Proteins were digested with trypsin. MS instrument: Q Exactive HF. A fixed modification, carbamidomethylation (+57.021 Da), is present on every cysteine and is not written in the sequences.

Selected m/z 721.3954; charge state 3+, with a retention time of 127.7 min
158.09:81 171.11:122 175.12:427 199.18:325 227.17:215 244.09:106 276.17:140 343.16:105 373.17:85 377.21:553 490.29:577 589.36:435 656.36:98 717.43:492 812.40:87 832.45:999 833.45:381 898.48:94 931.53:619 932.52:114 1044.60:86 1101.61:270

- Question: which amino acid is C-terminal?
  It is arginine (R).

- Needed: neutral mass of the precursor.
  That works out to 2161.164 Da: (m/z − 1.00728) × 3.

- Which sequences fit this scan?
  ILSGVEAVEYGLVDQVLTTR (secure, 99%)

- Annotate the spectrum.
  {"158.09": "y1-NH3", "171.11": "internal-AV", "175.12": "y1", "199.18": "a2", "227.17": "b2", "244.09": "internal-DQ", "276.17": "y2", "343.16": "internal-VDQ", "373.17": "internal-SGVE", "377.21": "y3", "490.29": "y4", "589.36": "y5", "717.43": "y6", "832.45": "y7", "898.48": "b9", "931.53": "y8", "1044.60": "y9", "1101.61": "y10"}

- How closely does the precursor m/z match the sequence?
  theoretical_mz=721.3950; error=+0.6 ppm.

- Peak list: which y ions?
  y1, y2, y3, y4, y5, y6, y7, y8, y9 and y10.